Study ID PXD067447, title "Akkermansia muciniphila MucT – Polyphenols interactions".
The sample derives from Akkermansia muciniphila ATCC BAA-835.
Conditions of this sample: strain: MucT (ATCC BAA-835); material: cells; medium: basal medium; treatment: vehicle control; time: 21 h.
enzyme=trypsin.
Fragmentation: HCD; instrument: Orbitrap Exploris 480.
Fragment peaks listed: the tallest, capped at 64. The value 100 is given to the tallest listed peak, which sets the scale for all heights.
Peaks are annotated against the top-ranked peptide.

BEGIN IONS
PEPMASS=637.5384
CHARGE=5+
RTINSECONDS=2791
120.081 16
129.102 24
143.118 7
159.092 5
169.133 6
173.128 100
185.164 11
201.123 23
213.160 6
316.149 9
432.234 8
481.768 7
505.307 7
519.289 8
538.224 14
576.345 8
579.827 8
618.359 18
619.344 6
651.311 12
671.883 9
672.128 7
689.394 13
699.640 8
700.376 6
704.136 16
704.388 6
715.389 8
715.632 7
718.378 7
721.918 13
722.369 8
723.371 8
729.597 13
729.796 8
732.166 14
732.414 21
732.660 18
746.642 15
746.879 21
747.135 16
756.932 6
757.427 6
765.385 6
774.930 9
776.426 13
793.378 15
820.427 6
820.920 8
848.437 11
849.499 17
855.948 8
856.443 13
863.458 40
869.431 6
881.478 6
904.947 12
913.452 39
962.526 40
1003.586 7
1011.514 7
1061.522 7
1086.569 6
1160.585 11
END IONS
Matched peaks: 120.081 imm. F, 129.102 y1-H2O, 173.128 a2, 201.123 b2, 316.149 b3, 432.234 y8^2, 481.768 y9^2, 519.289 y4, 579.827 y11^2, 618.359 y5, 689.394 y6, 776.426 y7, 848.437 y15^2, 863.458 y8, 962.526 y9
Candidate peptides:
1. SLDAYLRMPDVVKFFENPVVSSAVESRK (0.90)
Chemical formula: C143H227N37O43S
Theoretical neutral mass: 3182.6434 Da
Intensity explained: 40%
Cleavages seen: 10 of 27
Source protein: Tetratricopeptide repeat protein (Amuc_0543, B2UP11)
Location: 241-268
Taxon: Akkermansia muciniphila
Precursor neutral mass: 3182.656 Da
Residues whose order the peaks leave open: S1-L2, A4-K13, F14-N17, P18-V19, E25-K28